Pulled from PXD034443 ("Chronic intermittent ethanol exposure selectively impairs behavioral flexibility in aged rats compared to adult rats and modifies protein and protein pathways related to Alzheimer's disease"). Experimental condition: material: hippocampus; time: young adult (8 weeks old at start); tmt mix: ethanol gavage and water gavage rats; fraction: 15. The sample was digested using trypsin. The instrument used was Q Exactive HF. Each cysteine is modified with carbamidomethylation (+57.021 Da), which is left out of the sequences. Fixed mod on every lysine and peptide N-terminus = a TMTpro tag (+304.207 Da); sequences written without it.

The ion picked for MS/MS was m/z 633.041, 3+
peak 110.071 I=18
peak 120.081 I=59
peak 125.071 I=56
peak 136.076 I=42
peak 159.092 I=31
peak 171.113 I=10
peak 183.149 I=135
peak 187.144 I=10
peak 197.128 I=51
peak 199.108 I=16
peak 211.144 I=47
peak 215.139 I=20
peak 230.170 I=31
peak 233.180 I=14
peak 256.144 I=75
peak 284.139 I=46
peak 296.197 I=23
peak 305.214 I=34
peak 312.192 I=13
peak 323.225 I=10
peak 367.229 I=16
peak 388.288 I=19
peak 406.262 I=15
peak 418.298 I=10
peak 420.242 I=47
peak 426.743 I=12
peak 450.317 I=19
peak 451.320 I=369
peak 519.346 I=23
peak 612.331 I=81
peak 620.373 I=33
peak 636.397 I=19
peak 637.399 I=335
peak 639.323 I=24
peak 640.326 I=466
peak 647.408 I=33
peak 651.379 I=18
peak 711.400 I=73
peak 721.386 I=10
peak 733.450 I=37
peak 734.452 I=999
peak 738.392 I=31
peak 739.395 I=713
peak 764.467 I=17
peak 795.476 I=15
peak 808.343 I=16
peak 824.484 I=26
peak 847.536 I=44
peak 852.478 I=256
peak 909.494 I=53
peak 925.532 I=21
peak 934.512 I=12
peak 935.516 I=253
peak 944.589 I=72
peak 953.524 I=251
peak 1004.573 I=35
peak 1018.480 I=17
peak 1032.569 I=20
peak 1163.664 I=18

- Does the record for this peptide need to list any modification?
  No.

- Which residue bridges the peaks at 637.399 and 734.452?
  The interval measures 97.053 and matches proline (P), residue mass 97.053.

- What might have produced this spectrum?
  DGYVLTPLPWK [confident, 99%]

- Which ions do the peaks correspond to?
  136.076 is immonium Y, 159.092 is immonium W, 171.113 is internal-TP-CO, 183.149 is internal-PL-CO, 187.144 is internal-LT-CO, 197.128 is internal-LT-H2O, 199.108 is internal-TP, 211.144 is internal-PL, 215.139 is internal-LT, 256.144 is internal-PW-CO, 284.139 is internal-PW, 305.214 is intact tag, 312.192 is internal-LTP, 420.242 is b1, 451.320 is y1, 612.331 is a3, 620.373 is y2-NH3, 637.399 is y2, 640.326 is b3, 711.400 is a4, 721.386 is b4-H2O, 734.452 is y3, 739.395 is b4, 824.484 is a5, 847.536 is y4, 852.478 is b5, 925.532 is a6, 935.516 is b6-H2O, 944.589 is y5, 953.524 is b6, 1032.569 is b7-H2O, 1163.664 is b8

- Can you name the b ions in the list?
  b1, b3, b4, b5, b6 and b8.

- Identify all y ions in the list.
  y1, y2, y3, y4 and y5.